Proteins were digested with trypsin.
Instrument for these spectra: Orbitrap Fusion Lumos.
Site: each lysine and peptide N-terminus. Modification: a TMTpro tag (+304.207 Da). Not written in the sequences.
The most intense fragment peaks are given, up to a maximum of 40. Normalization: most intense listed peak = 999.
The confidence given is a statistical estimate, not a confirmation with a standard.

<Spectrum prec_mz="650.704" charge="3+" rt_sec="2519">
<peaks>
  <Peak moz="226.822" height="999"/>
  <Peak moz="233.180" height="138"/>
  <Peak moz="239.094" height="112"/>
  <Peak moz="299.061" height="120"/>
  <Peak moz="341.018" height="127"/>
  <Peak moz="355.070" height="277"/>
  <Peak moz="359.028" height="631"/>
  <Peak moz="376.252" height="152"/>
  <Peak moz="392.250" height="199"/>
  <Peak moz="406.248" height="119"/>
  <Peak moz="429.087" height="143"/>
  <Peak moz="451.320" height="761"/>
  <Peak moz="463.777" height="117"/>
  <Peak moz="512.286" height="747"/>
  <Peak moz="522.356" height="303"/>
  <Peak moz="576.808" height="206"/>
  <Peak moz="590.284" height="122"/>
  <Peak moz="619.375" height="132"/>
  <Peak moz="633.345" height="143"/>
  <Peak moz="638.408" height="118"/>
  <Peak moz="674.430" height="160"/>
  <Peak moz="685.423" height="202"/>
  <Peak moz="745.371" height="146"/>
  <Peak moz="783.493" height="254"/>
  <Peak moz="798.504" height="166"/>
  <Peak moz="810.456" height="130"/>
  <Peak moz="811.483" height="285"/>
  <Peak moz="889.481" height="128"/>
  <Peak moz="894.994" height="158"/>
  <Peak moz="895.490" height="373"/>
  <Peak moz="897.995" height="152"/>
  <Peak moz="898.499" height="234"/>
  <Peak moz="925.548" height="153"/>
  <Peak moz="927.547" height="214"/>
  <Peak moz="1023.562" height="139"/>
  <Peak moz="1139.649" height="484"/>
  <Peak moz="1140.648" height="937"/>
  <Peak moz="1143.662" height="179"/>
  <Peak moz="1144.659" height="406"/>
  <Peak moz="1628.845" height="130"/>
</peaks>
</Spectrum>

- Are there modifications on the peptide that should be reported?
  Yes. What should be reported: deamidation on N6.

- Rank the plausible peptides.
    RVNHPN(+0.98)ELYAK [0.99]

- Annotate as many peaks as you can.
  {"b4 2+": 406.248, "y1": 451.320, "b6 2+": 512.286, "y2": 522.356, "b7 2+": 576.808, "b8 2+": 633.345, "b3": 674.430, "y3": 685.423, "a4": 783.493, "y4": 798.504, "b4": 811.483, "y5": 927.547, "b6": 1023.562, "y7": 1139.649}

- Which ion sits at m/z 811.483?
  m/z 811.483 = b4; the first 4 residues (RVNH), charge 1+.

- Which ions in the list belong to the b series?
  b3, b4, b6, b7 and b8.